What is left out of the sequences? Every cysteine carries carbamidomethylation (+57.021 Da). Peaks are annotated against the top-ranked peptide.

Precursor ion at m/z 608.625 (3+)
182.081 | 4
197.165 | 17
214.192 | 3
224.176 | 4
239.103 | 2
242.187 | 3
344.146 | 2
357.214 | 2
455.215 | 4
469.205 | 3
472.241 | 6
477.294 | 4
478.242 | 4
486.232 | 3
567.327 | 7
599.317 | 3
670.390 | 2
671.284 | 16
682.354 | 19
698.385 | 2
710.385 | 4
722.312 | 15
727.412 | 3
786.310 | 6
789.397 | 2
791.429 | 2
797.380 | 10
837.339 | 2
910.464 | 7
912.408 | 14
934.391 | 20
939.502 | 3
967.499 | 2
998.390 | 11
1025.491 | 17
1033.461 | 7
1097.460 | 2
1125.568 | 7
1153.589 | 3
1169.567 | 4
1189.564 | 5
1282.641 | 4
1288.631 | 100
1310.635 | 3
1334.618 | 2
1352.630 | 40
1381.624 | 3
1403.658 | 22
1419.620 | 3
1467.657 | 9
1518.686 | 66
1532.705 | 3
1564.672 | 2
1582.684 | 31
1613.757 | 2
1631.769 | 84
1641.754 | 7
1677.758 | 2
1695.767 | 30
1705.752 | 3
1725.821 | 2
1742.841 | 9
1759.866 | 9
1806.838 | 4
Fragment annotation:
y1+ +Y	182.081
y2+ +G	239.103
y5+ +ERM(+15.99)	671.284
y6+ +D	786.310
y8+ +PD	998.390
y9+ +V	1097.460
y11+ +VR	1352.630
y12+ +D	1467.657
y13+ +D	1582.684
y14+ +I	1695.767
b2+ +KI	242.187
b3+ +D	357.214
b4+ +D	472.241
b6+ +VR	727.412
b10+	1153.589
b11+ +E	1282.641
y4-CH4SO+	478.242
y6-CH4SO+	722.312
y7-CH4SO+	837.339
y8-CH4SO+	934.391
y9-CH4SO+	1033.461
y10-CH4SO+	1189.564
y11-CH4SO+	1288.631
y11-H2O+	1334.618
y12-CH4SO+	1403.658
y13-CH4SO+	1518.686
y13-H2O+	1564.672
y14-CH4SO+	1631.769
y14-H2O+	1677.758
b2-H2O+	224.176
b4-NH3+	455.215
b6-NH3+	710.385
a2+	214.192
int(IDD)	344.146
int(DDVR)	486.232
Proposed peptide: KIDDVRVPDDERM(+15.99)GY (prob. 99%)
Calculated mass: 1822.8520 Da; Explained intensity: 75%; Source protein: T-complex protein 1 subunit epsilon (cct-5, P47209); Position in protein: 528-542; Species: Caenorhabditis elegans

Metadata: Sampled organism(s): Caenorhabditis elegans. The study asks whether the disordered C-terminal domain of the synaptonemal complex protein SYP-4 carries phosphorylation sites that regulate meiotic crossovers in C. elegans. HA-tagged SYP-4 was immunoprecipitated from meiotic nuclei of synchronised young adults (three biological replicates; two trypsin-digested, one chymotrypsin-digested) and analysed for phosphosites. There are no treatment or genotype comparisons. Sample details: strain: syp-4::ha(ie29); gfp::cosa-1(meIs8); genotype: HA-tagged SYP-4, GFP-tagged COSA-1; material: meiotic nuclei from germline; time: young adult (48 hours after L1); medium: peptone-enriched nematode growth medium with E. coli OP50; treatment: bait: anti-HA antibody (SYP-4::HA); extract: anti-HA immunoprecipitation, in-gel digestion. Proteolysis was carried out with chymotrypsin.